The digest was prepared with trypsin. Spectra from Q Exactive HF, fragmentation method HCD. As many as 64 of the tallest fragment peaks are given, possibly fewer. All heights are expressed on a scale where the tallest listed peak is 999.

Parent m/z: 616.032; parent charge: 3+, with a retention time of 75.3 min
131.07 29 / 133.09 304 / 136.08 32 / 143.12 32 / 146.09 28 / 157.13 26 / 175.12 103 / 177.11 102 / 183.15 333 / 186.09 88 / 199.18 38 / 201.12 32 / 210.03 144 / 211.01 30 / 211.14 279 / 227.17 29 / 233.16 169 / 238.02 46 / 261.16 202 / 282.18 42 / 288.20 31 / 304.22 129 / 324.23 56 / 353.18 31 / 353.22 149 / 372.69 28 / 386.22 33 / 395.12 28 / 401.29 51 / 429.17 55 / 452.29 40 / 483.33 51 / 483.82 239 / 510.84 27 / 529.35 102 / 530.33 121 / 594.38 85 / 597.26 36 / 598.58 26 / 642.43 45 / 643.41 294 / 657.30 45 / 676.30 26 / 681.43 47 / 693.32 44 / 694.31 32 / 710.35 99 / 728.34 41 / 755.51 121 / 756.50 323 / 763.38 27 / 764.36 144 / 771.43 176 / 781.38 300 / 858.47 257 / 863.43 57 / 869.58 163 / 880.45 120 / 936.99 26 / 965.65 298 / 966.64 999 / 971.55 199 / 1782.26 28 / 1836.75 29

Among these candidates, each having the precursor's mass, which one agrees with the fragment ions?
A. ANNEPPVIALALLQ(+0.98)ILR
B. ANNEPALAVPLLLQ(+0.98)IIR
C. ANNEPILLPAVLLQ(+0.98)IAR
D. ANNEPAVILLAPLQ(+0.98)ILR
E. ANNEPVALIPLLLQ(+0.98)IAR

Selected: B, ANNEPALAVPLLLQ(+0.98)IIR. In terms of matched b and y ions, the counts are 8 for A, 15 for B, 3 for C, 8 for D and 3 for E.

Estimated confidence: probable, 95%
Peaks accounted for: y8 966.64, int PL-CO 183.15, y6 756.50, b8 781.38, y5 643.41, int PL 211.14, y8 2+ 483.82, y7 869.58, int PALA 353.22, b8-NH3 764.36, y4 530.33, b9 880.45, y1 175.12, b7 710.35, b2 186.09, b9-NH3 863.43, int PLL 324.23, b4 429.17, y3 401.29, b7-NH3 693.32, int PAL 282.18, int PALAV 452.29, int LL-CO 199.18, b6 597.26, y2 288.20, int LL 227.17, b8-H2O 763.38